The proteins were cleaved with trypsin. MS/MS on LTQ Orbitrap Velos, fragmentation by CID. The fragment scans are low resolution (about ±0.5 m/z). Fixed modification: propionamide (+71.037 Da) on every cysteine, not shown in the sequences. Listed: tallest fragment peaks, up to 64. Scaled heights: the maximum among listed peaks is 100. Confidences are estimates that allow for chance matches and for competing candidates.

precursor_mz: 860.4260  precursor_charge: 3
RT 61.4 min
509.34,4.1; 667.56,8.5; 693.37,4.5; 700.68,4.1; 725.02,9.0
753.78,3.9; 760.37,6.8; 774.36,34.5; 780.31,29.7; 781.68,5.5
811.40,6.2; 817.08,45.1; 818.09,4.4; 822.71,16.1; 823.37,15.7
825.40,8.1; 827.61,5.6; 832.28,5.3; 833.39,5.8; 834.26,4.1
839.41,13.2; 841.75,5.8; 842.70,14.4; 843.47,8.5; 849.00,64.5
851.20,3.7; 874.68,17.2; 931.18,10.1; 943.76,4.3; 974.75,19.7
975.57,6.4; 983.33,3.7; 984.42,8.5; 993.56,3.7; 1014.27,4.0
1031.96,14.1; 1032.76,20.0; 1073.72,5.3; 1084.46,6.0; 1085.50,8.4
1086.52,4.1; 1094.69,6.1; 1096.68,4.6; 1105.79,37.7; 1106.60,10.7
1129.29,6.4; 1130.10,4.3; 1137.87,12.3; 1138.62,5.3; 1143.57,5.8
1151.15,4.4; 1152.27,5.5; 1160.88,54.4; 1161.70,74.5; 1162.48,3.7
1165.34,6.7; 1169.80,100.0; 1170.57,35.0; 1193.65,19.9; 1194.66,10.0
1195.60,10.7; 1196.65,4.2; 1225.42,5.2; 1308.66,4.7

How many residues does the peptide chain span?
Its length is 23 residues.

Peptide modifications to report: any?
The answer is yes: oxidation on M4.

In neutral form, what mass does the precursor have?
It is 2578.256 Da, since (m/z − 1.00728) × 3 gives that value.

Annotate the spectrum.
{"774.36": "y7", "725.02": "y13²⁺", "817.08": "y15²⁺", "874.68": "y16²⁺", "931.18": "y17²⁺", "974.75": "y18²⁺", "1031.96": "y19²⁺", "1105.79": "y20²⁺", "1169.80": "y21²⁺", "780.31": "y21³⁺", "832.28": "b7", "667.56": "y12²⁺ or b12²⁺"}

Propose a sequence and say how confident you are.
1. IQQM(ox)DSIDALDSMNKVTLGLENK 0.99

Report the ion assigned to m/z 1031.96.
m/z 1031.96: y19²⁺, the last 19 residues (DSIDALDSMNKVTLGLENK), charge 2+.

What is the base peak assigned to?
That's y21²⁺ at m/z 1169.80, in other words the last 21 residues (QMDSIDALDSMNKVTLGLENK), charge 2+.

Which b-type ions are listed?
b7.